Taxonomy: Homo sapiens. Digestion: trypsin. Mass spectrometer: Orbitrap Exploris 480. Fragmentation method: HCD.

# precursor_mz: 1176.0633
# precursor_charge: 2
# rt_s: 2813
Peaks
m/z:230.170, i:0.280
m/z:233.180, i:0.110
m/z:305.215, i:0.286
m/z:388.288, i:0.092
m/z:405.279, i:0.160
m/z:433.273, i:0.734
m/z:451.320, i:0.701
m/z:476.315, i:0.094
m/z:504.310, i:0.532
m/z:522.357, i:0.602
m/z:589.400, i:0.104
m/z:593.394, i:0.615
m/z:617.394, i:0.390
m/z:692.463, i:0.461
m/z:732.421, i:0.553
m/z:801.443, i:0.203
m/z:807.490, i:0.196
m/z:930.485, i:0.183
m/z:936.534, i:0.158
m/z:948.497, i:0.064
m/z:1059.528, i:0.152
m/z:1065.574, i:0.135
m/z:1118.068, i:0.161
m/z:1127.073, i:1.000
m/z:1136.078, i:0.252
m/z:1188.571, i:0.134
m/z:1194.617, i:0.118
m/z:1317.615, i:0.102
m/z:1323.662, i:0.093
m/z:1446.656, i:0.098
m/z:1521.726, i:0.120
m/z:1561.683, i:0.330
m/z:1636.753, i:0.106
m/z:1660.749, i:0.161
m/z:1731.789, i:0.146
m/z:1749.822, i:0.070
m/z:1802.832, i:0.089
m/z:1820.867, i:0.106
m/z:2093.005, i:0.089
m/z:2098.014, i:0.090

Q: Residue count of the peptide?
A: Residue count: 15.

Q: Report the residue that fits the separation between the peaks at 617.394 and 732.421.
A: With a residue mass of 115.027, aspartate (D) matches the gap of 115.027.

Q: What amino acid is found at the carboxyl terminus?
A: K = lysine.

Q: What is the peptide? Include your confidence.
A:
* (+304.21)-QALDS(+79.97)EEEEEDVAAK(+304.21) (confidence 99%)

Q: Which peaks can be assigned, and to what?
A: 305.215 [intact tag], 405.279 [a1], 433.273 [b1], 451.320 [y1], 476.315 [a2], 504.310 [b2], 522.357 [y2], 589.400 [a3], 593.394 [y3], 617.394 [b3], 692.463 [y4], 732.421 [b4], 801.443 [b5-H3PO4], 807.490 [y5], 930.485 [b6-H3PO4], 936.534 [y6], 1059.528 [b7-H3PO4], 1065.574 [y7], 1127.073 [precursor-H3PO4²⁺], 1188.571 [b8-H3PO4], 1194.617 [y8], 1317.615 [b9-H3PO4], 1323.662 [y9], 1446.656 [b10-H3PO4], 1521.726 [y11-H3PO4], 1561.683 [b11-H3PO4], 1636.753 [y12-H3PO4], 1660.749 [b12-H3PO4], 1731.789 [b13-H3PO4], 1749.822 [y13-H3PO4], 1802.832 [b14-H3PO4], 1820.867 [y14-H3PO4]

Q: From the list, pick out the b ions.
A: b1, b2, b3 and b4.

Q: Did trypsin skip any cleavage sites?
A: No missed cleavages.

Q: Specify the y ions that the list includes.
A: y1, y2, y3, y4, y5, y6, y7, y8 and y9.